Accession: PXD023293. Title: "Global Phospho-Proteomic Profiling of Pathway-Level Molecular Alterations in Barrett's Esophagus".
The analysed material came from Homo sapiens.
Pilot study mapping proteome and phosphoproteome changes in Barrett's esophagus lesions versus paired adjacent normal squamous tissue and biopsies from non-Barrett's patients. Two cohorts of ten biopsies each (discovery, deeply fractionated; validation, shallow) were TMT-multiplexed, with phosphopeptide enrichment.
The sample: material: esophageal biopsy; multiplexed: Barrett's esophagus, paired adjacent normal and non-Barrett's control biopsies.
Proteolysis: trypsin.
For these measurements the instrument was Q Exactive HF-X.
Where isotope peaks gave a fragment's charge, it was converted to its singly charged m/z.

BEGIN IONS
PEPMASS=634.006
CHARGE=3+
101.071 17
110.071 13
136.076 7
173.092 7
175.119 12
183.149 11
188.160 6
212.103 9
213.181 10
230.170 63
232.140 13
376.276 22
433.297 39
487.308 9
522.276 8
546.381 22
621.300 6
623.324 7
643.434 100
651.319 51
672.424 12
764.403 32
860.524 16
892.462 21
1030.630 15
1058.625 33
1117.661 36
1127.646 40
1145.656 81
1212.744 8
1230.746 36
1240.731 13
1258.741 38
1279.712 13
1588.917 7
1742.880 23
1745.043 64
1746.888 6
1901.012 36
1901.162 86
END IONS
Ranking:
  [+229.1629]-MTFK[+229.1629]SPEYPEGR (strong)
Mods: a TMT 6/10/11-plex tag on the N-terminus and a TMT 6/10/11-plex tag on K4
Chemical formula: C80[13C]8H136N18[15N]2O24S
Bond coverage: 3 of 11
From protein: Acetyl-CoA carboxylase 1 (ACACA, Q13085)
Species: Homo sapiens
Measured neutral mass: 1898.996 Da
Order taken from the database: M1-E7, Y8-E10
Assignments:
- 136.076: imm(Y)
- 175.119: y1
- 230.170: tag ion
- 232.140: y2
- 621.300: y5
- 1279.712: b7